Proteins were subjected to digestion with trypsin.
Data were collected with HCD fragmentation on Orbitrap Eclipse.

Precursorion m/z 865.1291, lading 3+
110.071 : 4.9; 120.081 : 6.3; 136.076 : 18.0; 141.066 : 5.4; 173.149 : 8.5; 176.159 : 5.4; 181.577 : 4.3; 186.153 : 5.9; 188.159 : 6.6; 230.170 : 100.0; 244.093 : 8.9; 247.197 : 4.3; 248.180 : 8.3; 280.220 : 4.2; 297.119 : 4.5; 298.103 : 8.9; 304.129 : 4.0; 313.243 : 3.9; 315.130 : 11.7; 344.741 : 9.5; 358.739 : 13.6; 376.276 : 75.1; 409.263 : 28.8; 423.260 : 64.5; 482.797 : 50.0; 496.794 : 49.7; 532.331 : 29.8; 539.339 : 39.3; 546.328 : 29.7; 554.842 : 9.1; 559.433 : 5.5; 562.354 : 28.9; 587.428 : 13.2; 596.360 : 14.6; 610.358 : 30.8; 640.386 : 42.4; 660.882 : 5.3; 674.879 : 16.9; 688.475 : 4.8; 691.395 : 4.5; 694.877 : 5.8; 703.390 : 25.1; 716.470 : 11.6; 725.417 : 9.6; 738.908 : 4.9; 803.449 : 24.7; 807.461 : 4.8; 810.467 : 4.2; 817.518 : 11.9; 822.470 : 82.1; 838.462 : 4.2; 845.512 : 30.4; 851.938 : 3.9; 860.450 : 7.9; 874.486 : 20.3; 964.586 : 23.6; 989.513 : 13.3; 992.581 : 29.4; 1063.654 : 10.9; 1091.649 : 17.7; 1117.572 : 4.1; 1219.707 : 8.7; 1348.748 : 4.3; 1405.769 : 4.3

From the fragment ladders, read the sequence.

Precursor m/z 865.1291 at 3+ works out to 2592.365 Da neutral mass.

y fragments, read from the C-terminus, starting with one water and one proton (19.018):
y1 376.276: +357.258 = K(+229.16)
y2 539.339: +163.063 = Y
y3 640.386: +101.047 = T
y4 803.449: +163.063 = Y
y5 874.486: +71.037 = A
y6 989.513: +115.027 = D
y7 1117.572: +128.059 = Q
From the last y ion up to MH+: 1475.80 = residues left unassigned

b fragments, read from the N-terminus, starting with one proton (1.007):
b1 587.428: +586.421 = K(+229.16) with the terminal +229.16
b2 716.470: +129.042 = E
b3 845.512: +129.042 = E
b4 992.581: +147.069 = F
b5 1091.649: +99.068 = V
b6 1219.707: +128.058 = Q
b7 1348.748: +129.041 = E
b8 1405.769: +57.021 = G

Given the precursor mass, the b ion at 1405.769 and the y ion at 1117.572 break bonds that are 71.04 apart: A

It matches (tmt)-K(tmt)EEFVQEGAQDAYTYK(tmt), which is 2592.368 Da by calculation.

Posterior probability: 0.99
What each peak is:
y1	376.276
y2	539.339
y3	640.386
y4	803.449
y5	874.486
y6	989.513
y7	1117.572
b1	587.428
b2	716.470
b2²⁺	358.739
b3	845.512
b3²⁺	423.260
b4	992.581
b4²⁺	496.794
b5	1091.649
b5²⁺	546.328
b6	1219.707
b6²⁺	610.358
b7	1348.748
b7²⁺	674.879
b8	1405.769
b8²⁺	703.390
b9²⁺	738.908
b11²⁺	860.450
b8-NH3²⁺	694.877
b11-NH3²⁺	851.938
a1	559.433
a2	688.475
a3	817.518
a4	964.586
a5	1063.654
internal QD	244.093
internal QEG-H2O	297.119
internal QEG	315.130
imm. F	120.081
imm. Y	136.076
intact tag	230.170